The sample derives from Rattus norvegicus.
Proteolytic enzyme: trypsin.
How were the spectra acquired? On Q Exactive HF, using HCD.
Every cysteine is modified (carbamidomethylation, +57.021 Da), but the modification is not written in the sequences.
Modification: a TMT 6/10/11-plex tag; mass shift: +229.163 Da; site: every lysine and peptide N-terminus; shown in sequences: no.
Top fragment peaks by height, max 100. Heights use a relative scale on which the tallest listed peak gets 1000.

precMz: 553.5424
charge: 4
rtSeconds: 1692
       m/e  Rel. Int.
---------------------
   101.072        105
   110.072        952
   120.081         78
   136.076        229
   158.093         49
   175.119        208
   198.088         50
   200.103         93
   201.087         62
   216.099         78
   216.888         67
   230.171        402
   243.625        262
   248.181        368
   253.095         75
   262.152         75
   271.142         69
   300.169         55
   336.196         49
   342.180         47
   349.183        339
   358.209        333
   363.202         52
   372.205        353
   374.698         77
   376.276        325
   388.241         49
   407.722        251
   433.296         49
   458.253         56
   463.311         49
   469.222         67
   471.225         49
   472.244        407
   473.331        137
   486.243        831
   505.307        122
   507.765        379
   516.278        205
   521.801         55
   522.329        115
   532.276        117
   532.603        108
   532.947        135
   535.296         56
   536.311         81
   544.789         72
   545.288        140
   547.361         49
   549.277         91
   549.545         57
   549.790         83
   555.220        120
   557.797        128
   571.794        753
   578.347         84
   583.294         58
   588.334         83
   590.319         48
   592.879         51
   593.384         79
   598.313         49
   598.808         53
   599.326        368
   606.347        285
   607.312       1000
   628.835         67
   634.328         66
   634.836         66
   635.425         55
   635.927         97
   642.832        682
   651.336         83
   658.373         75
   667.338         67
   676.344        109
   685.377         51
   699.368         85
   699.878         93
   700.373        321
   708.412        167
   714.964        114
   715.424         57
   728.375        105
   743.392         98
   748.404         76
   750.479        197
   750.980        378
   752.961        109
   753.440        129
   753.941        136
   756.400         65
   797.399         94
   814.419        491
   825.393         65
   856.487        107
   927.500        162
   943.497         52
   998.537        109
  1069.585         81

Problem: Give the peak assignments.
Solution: 101.07: Imm-Q, 110.07: Imm-H, 120.08: Imm-F, 158.09: y1-NH3, 175.12: y1, 198.09: int(NT-H2O), 200.10: int(AQ), 201.09: int(AE), 216.10: int(NT), 230.17: tag ion, 243.63: y4 2+, 262.15: y2, 271.14: int(AQA), 300.17: y5 2+, 342.18: y6-NH3 2+, 349.18: y3, 363.20: b4-H2O 2+, 372.21: b4 2+, 407.72: b5 2+, 469.22: y4-NH3, 472.24: b6 2+, 486.24: y4, 507.77: b7 2+, 535.30: y10 2+, 571.79: b8 2+, 578.35: a3, 588.33: b3-H2O, 590.32: y11-H2O 2+, 598.31: b9-H2O 2+, 598.81: b9-NH3 2+, 599.33: y5, 606.35: b3, 607.31: b9 2+, 634.84: y12 2+, 642.83: b10 2+, 699.37: b11 2+, 700.37: y6, 756.40: b12 2+, 814.42: y7, 927.50: y8, 943.50: b6, 998.54: y9, 1069.59: y10

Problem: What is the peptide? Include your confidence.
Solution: FQTHAEAQAAINTLHSSR
Assignment confidence: 99%

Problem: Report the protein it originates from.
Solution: CUGBP Elav-like family member 3 (Celf3, A0A8I6AGJ7), residues 142 to 159 (other genes whose proteins hold it: 1).

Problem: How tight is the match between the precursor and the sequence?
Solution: Error in ppm: +0.4 (calculated m/z 553.5422).

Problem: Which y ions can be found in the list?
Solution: y1, y2, y3, y4, y5, y6, y7, y8, y9, y10 and y12.

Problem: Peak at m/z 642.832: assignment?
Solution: The peak at m/z 642.832 is assigned to b10 2+, which represents the first 10 residues (FQTHAEAQAA), charge 2+.